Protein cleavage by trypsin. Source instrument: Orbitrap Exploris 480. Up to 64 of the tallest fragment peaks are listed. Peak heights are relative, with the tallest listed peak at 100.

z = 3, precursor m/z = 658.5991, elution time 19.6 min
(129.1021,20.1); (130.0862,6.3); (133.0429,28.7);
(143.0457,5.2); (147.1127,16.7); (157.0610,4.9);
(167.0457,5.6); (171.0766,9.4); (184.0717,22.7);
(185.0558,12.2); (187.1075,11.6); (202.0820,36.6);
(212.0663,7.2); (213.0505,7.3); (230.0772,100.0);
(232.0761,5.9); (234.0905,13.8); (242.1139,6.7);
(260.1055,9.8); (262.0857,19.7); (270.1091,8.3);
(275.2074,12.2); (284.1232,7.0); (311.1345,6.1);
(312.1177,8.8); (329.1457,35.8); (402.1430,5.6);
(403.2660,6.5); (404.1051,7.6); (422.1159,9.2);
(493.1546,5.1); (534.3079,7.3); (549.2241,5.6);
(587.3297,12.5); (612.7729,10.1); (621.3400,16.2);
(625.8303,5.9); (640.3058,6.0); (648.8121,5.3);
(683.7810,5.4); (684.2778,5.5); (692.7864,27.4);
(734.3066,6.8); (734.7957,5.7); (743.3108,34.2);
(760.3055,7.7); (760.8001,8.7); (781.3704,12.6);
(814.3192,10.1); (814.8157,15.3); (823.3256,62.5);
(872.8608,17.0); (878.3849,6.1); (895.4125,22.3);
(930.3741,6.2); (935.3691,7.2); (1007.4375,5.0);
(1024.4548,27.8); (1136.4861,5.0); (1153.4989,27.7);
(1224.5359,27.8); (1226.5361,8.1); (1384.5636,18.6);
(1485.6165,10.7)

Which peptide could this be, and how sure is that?
NDVC[+57.0215]TC[+57.0215]AEENC[+57.0215]SMQKK
Match probability: 99%
Alternative assignments: -

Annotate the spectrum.
147.1127 (y1); 275.2074 (y2); 403.2660 (y3); 534.3079 (y4); 621.3400 (y5); 781.3704 (y6); 895.4125 (y7); 1024.4548 (y8); 1153.4989 (y9); 1224.5359 (y10); 612.7729 (y10^2); 1384.5636 (y11); 692.7864 (y11^2); 1485.6165 (y12); 743.3108 (y12^2); 823.3256 (y13^2); 872.8608 (y14^2); 930.3741 (y15^2); 230.0772 (b2); 329.1457 (b3); 129.1021 (y1-18); 130.0862 (y1-17); 878.3849 (y7-17); 1007.4375 (y8-17); 683.7810 (y11-18^2); 684.2778 (y11-17^2); 734.3066 (y12-18^2); 734.7957 (y12-17^2); 814.3192 (y13-18^2); 814.8157 (y13-17^2); 212.0663 (b2-18); 213.0505 (b2-17); 311.1345 (b3-18); 312.1177 (b3-17); 202.0820 (a2); 232.0761 (internal-C[+57.0215]A); 234.0905 (internal-C[+57.0215]T-28); 260.1055 (internal-VC[+57.0215]); 262.0857 (internal-C[+57.0215]T); 404.1051 (internal-C[+57.0215]TC[+57.0215]-18); 422.1159 (internal-C[+57.0215]TC[+57.0215]); 493.1546 (internal-C[+57.0215]TC[+57.0215]A); 133.0429 (imm(C(cam)))

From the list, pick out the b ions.
b2 and b3.

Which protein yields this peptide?
Complement component c3-1 (C3, F8R8R0), residues 1492 to 1507.

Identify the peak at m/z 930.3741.
Assignment for m/z 930.3741: y15^2, i.e. the last 15 residues (DVCTCAEENCSMQKK), charge 2+.